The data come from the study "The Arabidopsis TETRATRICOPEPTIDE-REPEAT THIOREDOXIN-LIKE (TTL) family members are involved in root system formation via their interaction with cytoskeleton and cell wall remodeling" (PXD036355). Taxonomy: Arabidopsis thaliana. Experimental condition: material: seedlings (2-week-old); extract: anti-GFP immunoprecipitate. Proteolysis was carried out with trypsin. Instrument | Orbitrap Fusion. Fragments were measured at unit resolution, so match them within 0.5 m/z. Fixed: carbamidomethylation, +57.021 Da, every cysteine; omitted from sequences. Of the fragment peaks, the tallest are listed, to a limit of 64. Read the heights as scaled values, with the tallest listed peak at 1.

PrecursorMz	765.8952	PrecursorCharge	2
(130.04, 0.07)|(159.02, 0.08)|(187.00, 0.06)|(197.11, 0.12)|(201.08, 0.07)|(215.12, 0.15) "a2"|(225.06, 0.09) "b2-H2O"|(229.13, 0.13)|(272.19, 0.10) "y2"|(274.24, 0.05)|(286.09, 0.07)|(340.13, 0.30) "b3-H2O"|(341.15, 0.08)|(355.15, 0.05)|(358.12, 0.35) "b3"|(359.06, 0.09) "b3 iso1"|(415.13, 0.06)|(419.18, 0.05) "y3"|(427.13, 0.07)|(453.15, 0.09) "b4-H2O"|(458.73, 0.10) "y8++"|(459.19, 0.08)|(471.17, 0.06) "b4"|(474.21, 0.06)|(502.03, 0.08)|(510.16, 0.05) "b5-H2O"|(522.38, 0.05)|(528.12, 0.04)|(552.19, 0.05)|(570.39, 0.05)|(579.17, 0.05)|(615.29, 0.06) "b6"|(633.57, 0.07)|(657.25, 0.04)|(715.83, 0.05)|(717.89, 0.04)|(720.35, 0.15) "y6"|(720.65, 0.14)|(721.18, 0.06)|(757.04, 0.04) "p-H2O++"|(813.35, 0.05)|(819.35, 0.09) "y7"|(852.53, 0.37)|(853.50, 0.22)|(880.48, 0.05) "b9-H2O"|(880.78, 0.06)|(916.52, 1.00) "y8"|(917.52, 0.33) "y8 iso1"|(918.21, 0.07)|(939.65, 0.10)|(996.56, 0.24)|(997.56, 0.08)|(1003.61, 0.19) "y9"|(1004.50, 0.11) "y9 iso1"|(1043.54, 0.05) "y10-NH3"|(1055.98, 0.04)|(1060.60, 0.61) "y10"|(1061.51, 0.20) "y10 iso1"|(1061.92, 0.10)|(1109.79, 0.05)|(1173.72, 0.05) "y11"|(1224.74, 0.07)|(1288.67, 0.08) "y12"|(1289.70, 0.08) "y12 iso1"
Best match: ELDLGSPVSTLM[+15.9949]PR
Est. probability: 99%
Precursor mass error: -0.1 ppm
Matched intensity: 58%
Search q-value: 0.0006
Precursor neutral mass: 1529.776 Da
Order taken from the database: E1-L2, S9-L11, P13-R14